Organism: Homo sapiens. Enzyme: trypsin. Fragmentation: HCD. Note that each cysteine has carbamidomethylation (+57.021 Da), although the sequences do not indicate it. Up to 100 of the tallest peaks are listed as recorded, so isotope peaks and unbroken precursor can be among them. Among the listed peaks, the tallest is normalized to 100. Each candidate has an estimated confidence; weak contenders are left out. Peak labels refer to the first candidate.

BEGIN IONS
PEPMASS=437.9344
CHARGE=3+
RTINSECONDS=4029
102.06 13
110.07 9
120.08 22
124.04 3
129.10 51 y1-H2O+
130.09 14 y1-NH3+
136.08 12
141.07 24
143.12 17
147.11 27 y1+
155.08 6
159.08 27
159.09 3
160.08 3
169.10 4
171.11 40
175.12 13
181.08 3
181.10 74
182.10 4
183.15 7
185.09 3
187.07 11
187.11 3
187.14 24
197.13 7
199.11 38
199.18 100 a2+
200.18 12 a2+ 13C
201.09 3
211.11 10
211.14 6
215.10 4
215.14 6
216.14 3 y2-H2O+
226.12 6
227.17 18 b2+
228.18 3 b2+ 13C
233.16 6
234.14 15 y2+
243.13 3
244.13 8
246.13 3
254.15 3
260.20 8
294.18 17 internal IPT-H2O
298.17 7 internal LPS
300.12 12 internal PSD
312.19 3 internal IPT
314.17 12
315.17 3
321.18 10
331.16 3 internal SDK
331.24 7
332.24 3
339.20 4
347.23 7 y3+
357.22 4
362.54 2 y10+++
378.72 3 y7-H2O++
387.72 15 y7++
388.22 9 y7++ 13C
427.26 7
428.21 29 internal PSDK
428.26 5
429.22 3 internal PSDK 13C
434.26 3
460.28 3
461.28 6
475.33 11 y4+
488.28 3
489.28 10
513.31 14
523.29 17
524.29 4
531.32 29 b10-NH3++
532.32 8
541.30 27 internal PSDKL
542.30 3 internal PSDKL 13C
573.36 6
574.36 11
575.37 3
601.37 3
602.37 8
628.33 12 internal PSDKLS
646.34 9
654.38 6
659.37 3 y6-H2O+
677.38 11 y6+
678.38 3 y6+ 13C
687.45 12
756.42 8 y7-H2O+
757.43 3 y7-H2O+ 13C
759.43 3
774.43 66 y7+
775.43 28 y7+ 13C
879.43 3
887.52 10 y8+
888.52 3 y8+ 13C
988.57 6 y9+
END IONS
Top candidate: IIPTLPSDKLSK
Reliability: 0.99
Molecular formula: C60H106N14O18
Calculated mass: 1310.7810 Da
Intensity explained: 48%
Bonds covered: 9 of 11
Measured neutral mass: 1310.781 Da
Order not fixed by the main ion series: S7-D8